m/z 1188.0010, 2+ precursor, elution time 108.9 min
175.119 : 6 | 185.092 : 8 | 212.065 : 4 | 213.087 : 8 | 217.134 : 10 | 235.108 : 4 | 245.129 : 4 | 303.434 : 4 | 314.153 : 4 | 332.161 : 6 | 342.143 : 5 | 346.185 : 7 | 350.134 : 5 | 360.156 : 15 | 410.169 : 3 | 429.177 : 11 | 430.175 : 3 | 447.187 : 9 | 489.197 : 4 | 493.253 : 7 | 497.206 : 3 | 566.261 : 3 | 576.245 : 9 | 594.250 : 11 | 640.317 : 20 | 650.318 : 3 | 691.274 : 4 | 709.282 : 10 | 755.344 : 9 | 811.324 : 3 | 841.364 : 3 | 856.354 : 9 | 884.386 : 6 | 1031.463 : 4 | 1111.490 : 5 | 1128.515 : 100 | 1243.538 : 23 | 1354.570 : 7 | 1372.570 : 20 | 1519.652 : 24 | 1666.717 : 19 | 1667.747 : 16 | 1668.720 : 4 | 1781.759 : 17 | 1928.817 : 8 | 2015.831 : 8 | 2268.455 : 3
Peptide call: DPFSFDFFEDPFEDFFGNR
Probability correct: 99%
Molecular formula: C114H139N23O34 | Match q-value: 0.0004 | Protein match: DnaJ homolog subfamily B member 6 (DNAJB6, O75190) | Position in protein: 108-126 | Protein's organism: Homo sapiens | Measured neutral mass: 2373.987 Da
Annotated peaks:
175.119	y1
346.185	y3
493.253	y4
640.317	y5
755.344	y6
884.386	y7
1031.463	y8
1128.515	y9
1243.538	y10
1372.570	y11
1519.652	y12
1666.717	y13
1781.759	y14
1928.817	y15
2015.831	y16
213.087	b2
360.156	b3
447.187	b4
594.250	b5
709.282	b6
856.354	b7
1111.490	y9-17
1354.570	y11-18
342.143	b3-18
429.177	b4-18
576.245	b5-18
691.274	b6-18
185.092	a2
332.161	a3
566.261	a5
217.134	int PF-28
235.108	int FS
245.129	int PF
350.134	int SFD
410.169	int FDF
489.197	int FEDP
497.206	int FSFD

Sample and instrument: Sampled organism(s): Homo sapiens. Sample details: material: anti-Flag immunoprecipitate from whole-cell lysate; extract: Flag affinity pull-down, SDS-PAGE gel bands. Proteins were subjected to digestion with trypsin. Acquisition: HCD on Q Exactive HF.